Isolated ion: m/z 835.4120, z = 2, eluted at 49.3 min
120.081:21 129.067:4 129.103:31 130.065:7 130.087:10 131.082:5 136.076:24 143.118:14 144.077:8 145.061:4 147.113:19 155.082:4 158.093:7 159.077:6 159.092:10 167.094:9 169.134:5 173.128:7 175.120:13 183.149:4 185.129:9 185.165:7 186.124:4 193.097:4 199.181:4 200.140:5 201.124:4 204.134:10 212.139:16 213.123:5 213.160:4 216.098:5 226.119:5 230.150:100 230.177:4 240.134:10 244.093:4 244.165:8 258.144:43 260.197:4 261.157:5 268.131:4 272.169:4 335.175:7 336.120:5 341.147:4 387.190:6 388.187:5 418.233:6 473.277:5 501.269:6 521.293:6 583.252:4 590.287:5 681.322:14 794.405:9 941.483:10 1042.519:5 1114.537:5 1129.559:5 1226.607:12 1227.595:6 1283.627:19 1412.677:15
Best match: (+57.02)-SLEGPSTFLC(+57.02)SSSLK - 80%; something unlisted - 20%
Precursor neutral mass: 1668.809 Da
Assignments:
m/z 120.081: immonium F
m/z 129.103: y1-H2O
m/z 130.087: y1-NH3
m/z 145.061: b1
m/z 147.113: y1
m/z 155.082: GP internal
m/z 173.128: SL-CO internal
m/z 201.124: SL internal
m/z 230.150: a2
m/z 240.134: b2-H2O
m/z 258.144: b2
m/z 260.197: y2
m/z 387.190: b3
m/z 521.293: y5
m/z 681.322: y6
m/z 794.405: y7
m/z 941.483: y8
m/z 1042.519: y9
m/z 1129.559: y10
m/z 1226.607: y11
m/z 1283.627: y12
m/z 1412.677: y13

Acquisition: Peptides were generated by digestion with trypsin. Mass spectrometer Q Exactive HF, fragmentation HCD.